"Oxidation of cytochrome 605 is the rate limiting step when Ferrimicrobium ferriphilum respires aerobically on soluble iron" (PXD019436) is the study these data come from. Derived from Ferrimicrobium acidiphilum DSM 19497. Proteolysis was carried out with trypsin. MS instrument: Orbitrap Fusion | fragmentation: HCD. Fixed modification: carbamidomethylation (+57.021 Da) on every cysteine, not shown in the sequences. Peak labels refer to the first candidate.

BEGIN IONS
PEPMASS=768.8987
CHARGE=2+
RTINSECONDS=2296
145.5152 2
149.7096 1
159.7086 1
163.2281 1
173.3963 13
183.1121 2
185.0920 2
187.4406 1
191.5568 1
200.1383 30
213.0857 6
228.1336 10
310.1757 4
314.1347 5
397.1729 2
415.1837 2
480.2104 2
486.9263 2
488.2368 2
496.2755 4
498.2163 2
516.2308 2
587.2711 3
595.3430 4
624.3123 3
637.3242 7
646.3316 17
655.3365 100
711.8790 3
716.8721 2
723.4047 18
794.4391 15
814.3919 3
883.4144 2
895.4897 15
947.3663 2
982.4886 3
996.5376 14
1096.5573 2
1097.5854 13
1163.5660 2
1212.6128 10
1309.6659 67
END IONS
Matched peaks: -
Candidate: not identified
Observed mass: 1535.783 Da